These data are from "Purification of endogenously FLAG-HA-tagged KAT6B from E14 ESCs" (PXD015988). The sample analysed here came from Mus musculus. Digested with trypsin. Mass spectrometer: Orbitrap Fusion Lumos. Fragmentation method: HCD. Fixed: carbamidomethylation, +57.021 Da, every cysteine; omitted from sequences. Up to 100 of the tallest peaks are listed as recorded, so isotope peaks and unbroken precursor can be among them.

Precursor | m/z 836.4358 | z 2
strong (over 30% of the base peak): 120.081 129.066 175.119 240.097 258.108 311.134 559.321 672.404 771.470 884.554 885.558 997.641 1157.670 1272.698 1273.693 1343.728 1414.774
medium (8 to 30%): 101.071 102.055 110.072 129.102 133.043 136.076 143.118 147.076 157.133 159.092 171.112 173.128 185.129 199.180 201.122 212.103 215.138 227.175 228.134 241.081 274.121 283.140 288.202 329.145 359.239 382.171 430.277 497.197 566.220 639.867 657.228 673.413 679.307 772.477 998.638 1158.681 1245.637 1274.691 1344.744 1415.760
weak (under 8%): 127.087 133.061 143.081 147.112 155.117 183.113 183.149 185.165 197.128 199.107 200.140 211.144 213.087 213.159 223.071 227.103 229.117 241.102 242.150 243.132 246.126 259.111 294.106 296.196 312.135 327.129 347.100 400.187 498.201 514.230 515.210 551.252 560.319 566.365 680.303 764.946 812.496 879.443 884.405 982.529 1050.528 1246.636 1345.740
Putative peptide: EQAADCILVLEAALR, 99%
Formula: C71H122N20O24S
Calculated mass: 1670.8662 Da
Precursor mass error: -5.4 ppm
Cleavages seen: 13 of 14
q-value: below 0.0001
Taxon: Mus musculus
Residues the ladder does not order: E1-Q2
Ions assigned:
Imm-Q: 101.071
a1: 102.055
Imm-C(cam): 133.043
internal-AA: 143.081
internal-AL-CO: 157.133
y1: 175.119
internal-AL: 185.129
internal-LV-CO: 185.165
internal-IL-CO: 199.180
internal-LV: 213.159
internal-LE-CO: 215.138
internal-IL: 227.175
b2-H2O: 240.097
b2-NH3: 241.081
b2-H2O 13C: 241.102
internal-LE: 243.132
internal-CI-CO: 246.126
b2: 258.108
b2 13C: 259.111
internal-CI: 274.121
y2: 288.202
b3-H2O: 311.134
b3-H2O 13C: 312.135
b3: 329.145
internal-ADC: 347.100
y3: 359.239
b4-H2O: 382.171
b4: 400.187
y4: 430.277
b5-H2O: 497.197
b5-H2O 13C: 498.201
b5: 515.210
y5: 559.321
y5 13C: 560.319
b6-H2O: 657.228
y6: 672.404
y7: 771.470
y7 13C: 772.477
y8: 884.554
y8 13C: 885.558
y9: 997.641
y9 13C: 998.638
y10: 1157.670
y10 13C: 1158.681
y11: 1272.698
y11 13C: 1273.693
y11 13C2: 1274.691
y12: 1343.728
y13: 1414.774